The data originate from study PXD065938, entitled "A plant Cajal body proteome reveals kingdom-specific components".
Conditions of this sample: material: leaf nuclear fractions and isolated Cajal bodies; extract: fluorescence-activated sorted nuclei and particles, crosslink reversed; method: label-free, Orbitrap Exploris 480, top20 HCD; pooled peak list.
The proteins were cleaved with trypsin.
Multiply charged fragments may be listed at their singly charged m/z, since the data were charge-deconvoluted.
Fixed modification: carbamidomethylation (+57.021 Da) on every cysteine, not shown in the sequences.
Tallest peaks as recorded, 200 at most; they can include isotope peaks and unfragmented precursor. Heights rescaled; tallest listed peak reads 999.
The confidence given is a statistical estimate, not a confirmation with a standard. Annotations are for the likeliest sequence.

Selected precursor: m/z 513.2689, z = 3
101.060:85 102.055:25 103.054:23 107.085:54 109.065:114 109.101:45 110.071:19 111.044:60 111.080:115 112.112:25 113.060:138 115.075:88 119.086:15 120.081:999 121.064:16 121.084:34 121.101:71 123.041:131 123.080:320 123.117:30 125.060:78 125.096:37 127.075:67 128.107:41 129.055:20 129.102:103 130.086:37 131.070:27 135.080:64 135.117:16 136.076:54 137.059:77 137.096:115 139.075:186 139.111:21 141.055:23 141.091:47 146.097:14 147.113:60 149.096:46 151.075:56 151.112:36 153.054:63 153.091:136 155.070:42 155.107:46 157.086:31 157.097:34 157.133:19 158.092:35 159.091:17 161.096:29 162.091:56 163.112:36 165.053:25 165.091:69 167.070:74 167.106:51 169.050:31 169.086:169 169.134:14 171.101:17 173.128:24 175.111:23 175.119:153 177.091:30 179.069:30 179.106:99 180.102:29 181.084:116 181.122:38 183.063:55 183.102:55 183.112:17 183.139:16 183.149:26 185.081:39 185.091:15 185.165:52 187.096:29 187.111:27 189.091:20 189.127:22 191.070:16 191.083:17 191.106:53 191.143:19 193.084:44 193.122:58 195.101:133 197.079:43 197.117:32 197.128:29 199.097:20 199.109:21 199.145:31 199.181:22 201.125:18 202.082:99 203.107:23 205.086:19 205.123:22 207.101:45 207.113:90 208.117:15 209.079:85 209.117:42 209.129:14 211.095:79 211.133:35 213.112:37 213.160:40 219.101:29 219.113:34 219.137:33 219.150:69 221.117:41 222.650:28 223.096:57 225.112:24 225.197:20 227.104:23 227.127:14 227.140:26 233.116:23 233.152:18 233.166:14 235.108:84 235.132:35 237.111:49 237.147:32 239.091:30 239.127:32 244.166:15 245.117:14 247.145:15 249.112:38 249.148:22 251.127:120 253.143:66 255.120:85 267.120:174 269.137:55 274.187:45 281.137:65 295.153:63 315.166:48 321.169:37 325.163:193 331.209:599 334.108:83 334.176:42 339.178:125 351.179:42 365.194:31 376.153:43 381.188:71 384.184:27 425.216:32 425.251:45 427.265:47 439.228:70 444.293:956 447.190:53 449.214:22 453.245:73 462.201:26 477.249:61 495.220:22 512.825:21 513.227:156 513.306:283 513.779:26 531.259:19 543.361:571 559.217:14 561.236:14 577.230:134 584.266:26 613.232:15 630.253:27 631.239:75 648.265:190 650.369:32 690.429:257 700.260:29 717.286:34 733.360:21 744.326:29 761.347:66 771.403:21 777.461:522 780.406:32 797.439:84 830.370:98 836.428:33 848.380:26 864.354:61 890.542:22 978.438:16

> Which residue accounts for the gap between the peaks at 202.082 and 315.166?
Difference 113.084, in line with leucine or isoleucine (L/I) (residue mass 113.084).

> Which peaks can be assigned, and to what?
175.119: y1, 274.187: y2, 331.209: y3, 444.293: y4, 222.650: y4^2, 543.361: y5, 690.429: y6, 777.461: y7, 890.542: y8, 202.082: b2, 315.166: b3, 462.201: b4, 577.230: b5, 648.265: b6, 761.347: b7, 848.380: b8, 158.092: y1-NH3, 427.265: y4-NH3, 513.227: b5-CH4SO, 559.217: b5-H2O, 584.266: b6-CH4SO, 630.253: b6-H2O, 631.239: b6-NH3, 744.326: b7-NH3, 830.370: b8-H2O, 733.360: a7, 129.102: internal-GV-CO, 157.097: internal-GV, 173.128: internal-IS-CO, 183.112: internal-IS-H2O, 185.165: internal-VL-CO, 201.125: internal-IS, 207.113: internal-SF-CO, 213.160: internal-VL, 219.150: internal-FV-CO, 235.108: internal-SF, 247.145: internal-FV, 334.108: internal-M[Oxidation]DA, 334.176: internal-SFV, 376.153: internal-LM[Oxidation]D, 447.190: internal-LM[Oxidation]DA, 120.081: F immonium, 121.084: F immonium M+1, 208.117: internal-SF-CO M+1

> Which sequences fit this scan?
SNLM[Oxidation]DAISFVLGVR (90%)